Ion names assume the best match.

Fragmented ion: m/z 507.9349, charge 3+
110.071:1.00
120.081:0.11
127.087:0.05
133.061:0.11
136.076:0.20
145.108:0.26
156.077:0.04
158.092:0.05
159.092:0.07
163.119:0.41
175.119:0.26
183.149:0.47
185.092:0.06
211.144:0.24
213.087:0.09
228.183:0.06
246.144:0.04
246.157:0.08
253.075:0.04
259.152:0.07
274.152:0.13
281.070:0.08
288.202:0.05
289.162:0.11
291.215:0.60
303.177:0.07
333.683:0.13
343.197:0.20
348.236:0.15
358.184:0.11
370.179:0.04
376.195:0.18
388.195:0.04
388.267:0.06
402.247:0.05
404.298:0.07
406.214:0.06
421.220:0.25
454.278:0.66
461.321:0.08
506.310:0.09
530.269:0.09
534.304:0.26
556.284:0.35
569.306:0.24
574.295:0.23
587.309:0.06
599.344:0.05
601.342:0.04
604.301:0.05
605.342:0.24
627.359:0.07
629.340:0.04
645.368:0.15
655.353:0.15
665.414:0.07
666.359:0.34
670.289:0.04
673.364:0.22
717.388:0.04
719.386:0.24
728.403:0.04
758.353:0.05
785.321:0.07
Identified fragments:
291.215,y1
454.278,y2
569.306,y3
666.359,y4
333.683,y4^2+
274.152,b1
421.220,b2
534.304,b3
605.342,b4
719.386,b5
246.157,a1
506.310,a3
185.092,internal PD-CO
213.087,internal PD
110.071,immonium H
120.081,immonium F
136.076,immonium Y
145.108,cleaved tag
Proposed peptides:
1) (itraq4)-EFIANHPDYK(itraq4), 0.99
Molecular formula: C65[13C]6H104N16[15N]2O19
Mass error: -2.5 ppm
Matched intensity: 50%
Bonds covered: 9 of 9
Protein's organism: Mus musculus
Neutral mass: 1520.783 Da
Order not fixed by the main ion series: none

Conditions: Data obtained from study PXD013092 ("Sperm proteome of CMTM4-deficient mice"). Source species: Mus musculus. Recorded for this sample: material: sperm; itraq mix: Cmtm4 knockout and wild type. enzyme=trypsin. Tandem mass spectra were obtained on Q Exactive.